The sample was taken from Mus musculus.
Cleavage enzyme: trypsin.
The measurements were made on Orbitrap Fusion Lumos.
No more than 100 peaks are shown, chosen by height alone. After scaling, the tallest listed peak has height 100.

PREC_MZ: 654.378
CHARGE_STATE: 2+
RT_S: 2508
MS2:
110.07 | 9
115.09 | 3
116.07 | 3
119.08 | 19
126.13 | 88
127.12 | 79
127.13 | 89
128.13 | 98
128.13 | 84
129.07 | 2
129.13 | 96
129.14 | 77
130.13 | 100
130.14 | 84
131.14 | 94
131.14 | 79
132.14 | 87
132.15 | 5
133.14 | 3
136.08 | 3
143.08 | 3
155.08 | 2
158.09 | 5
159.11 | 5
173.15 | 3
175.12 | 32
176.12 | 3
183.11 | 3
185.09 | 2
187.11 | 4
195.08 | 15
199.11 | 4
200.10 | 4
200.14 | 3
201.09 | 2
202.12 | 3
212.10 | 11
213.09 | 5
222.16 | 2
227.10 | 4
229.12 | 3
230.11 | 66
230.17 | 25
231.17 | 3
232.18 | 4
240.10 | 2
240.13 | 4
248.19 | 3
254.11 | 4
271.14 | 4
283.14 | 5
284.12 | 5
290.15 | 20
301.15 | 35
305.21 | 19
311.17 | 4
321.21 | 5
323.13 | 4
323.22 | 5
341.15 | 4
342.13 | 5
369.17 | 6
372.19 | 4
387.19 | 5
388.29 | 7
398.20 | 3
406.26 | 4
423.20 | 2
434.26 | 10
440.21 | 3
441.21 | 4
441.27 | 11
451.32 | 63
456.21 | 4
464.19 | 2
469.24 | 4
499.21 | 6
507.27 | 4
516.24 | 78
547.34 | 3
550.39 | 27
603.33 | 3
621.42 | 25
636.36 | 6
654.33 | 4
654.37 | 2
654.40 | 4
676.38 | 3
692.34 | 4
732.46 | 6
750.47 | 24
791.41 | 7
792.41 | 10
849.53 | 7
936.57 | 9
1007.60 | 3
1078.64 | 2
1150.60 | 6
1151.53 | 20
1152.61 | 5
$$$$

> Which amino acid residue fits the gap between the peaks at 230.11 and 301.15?
That is a gap of 71.04, so it matches alanine (A) (residue mass 71.04).

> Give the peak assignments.
451.32: y1+; 550.39: y2+; 621.42: y3+; 750.47: y4+; 849.53: y5+; 936.57: y6+; 1007.60: y7+; 1078.64: y8+; 230.11: b2+; 301.15: b3+; 372.19: b4+; 732.46: y4-H2O+; 212.10: b2-H2O+; 213.09: b2-NH3+; 283.14: b3-H2O+; 284.12: b3-NH3+; 441.21: b5-H2O+; 202.12: a2+; 271.14: int QAA; 387.19: int ASVE; 305.21: cleaved tag; 126.13: reporter; 127.12: reporter; 127.13: reporter; 128.13: reporter; 128.13: reporter; 129.13: reporter; 129.14: reporter; 130.13: reporter; 130.14: reporter; 131.14: reporter; 131.14: reporter; 132.14: reporter; 132.15: reporter; 133.14: reporter

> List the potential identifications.
TQAASVEAVK(+304.21), firm

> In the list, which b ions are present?
b2, b3 and b4.

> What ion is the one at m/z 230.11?
You are looking at b2+ at m/z 230.11, which corresponds to the first 2 residues (TQ), charge 1+.

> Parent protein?
DNA polymerase delta subunit 2 (Pold2, O35654), residues 268 to 277.